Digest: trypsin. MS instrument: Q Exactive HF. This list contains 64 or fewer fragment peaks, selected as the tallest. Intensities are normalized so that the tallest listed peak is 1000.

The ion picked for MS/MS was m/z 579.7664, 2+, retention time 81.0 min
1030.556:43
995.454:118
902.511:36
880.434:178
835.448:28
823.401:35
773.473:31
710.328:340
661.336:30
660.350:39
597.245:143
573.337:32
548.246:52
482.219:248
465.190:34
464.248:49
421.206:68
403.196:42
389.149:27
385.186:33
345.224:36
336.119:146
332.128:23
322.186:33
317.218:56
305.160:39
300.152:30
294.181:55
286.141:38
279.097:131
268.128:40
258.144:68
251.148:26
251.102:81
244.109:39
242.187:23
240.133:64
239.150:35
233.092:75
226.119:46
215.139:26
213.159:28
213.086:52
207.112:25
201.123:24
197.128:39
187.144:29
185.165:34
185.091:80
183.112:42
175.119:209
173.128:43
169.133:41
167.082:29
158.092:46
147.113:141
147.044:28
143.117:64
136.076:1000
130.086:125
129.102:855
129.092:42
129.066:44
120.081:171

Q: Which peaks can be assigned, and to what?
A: F immonium = 120.081 | Y immonium = 136.076 | y(1)-NH3 = 158.092 | y(1) = 175.119 | a(2) = 251.102 | b(2) = 279.097 | internal-N(deam)GI = 286.141 | y(2)-NH3 = 305.160 | y(2) = 322.186 | b(3) = 336.119 | internal-IDC(cam) = 389.149 | y(3)-NH3 = 465.190 | y(3) = 482.219 | y(4) = 597.245 | y(5) = 710.328 | y(7) = 880.434 | y(8) = 995.454

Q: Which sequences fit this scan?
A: YN(deam)GIIDC(cam)FR
Reliability: 99%
Competing matches: none close

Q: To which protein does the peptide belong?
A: ADP/ATP translocase (KXV57_002012, A0A9P8NBK9), residues 108 to 116.